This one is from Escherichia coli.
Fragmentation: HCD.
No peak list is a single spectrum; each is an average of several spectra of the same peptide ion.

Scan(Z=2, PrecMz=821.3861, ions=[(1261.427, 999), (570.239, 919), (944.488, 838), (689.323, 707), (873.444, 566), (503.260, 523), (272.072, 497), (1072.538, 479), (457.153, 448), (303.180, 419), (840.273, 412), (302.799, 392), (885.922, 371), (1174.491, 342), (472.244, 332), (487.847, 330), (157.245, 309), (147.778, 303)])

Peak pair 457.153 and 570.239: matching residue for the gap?
Gap of 113.086 observed, consistent with residue mass 113.084 for leucine or isoleucine (L/I).

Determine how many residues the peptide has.
15 amino acid residues.

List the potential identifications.
- Q[-17.0265]C[+57.0215]ANLQAAIADAEQR (high)

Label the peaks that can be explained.
303.18 (y2+) | 503.26 (y4+) | 689.32 (y6+) | 873.44 (y8+) | 944.49 (y9+) | 1072.54 (y10+) | 272.07 (b2+) | 457.15 (b4+) | 570.24 (b5+)

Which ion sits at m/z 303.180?
m/z 303.180, ion y2+, the last 2 residues (QR), charge 1+.

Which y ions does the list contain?
y2, y4, y6, y8, y9 and y10.

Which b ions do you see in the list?
b2, b4 and b5.